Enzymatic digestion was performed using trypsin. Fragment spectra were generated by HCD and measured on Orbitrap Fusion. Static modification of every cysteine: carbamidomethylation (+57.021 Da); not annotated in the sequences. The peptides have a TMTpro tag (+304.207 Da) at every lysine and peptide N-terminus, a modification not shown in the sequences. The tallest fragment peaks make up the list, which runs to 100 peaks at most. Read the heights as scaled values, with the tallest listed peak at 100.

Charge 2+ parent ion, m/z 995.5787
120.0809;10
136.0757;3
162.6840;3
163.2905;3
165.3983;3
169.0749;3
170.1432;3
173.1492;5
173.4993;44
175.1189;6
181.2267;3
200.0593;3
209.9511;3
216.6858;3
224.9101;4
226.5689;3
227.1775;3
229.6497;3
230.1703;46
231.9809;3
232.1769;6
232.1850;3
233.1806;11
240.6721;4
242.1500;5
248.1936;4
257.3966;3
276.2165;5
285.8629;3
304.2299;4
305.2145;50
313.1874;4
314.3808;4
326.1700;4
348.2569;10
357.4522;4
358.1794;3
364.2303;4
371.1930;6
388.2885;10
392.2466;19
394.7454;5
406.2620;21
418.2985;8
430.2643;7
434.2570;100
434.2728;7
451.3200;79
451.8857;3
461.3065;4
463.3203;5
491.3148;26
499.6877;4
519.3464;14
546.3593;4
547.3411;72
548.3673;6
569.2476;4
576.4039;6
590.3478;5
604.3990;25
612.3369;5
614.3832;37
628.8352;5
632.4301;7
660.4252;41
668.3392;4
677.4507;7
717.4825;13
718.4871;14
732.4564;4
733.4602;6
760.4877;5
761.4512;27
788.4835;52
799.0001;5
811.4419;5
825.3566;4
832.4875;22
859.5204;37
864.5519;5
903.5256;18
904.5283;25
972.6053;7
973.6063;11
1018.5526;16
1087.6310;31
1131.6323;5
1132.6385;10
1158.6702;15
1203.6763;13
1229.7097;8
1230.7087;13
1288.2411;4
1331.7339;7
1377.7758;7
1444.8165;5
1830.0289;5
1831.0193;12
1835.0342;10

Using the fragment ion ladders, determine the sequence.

Given a precursor m/z of 995.5787 and a charge of 2+, the neutral mass equals 1989.143 Da.

y ladder (C-terminus first), start = water + proton (19.018):
y1 451.3200: +432.3022 = K(+304.21)
y2 614.3832: +163.0632 = Y
y3 761.4512: +147.0680 = F
y4 832.4875: +71.0363 = A
y5 903.5256: +71.0381 = A
y6 1018.5526: +115.0270 = D
y7 1131.6323: +113.0797 = L/I
How far from the last y ion to MH+? 858.52 = an unread stretch

b ladder, starting at 1.007 for a proton, read from the N-terminus:
b1 434.2570: +433.2497 = E with the terminal +304.21
b2 547.3411: +113.0841 = L/I
b3 660.4252: +113.0841 = L/I
b4 788.4835: +128.0583 = Q
b5 859.5204: +71.0369 = A
b6 972.6053: +113.0849 = L/I
b7 1087.6310: +115.0257 = D
b8 1158.6702: +71.0392 = A
b9 1229.7097: +71.0395 = A
Remainder from the last b ion to MH+ minus water: 742.43 = an unread stretch

The sequence assigned to this spectrum is EILQALDAAFYK, and its computed mass is 1989.143 Da. Telling L from I takes more than these masses.

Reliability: high
Marked peaks: 120.0809: imm F, 136.0757: imm Y, 227.1775: int. IL, 242.1500: int. LQ, 305.2145: cleaved tag, 313.1874: int. LQA, 371.1930: int. ALDA, 406.2620: a1, 434.2570: b1, 451.3200: y1, 519.3464: a2, 547.3411: b2, 614.3832: y2, 632.4301: a3, 660.4252: b3, 760.4877: a4, 761.4512: y3, 788.4835: b4, 832.4875: y4, 859.5204: b5, 903.5256: y5, 972.6053: b6, 1018.5526: y6, 1087.6310: b7, 1131.6323: y7, 1158.6702: b8, 1229.7097: b9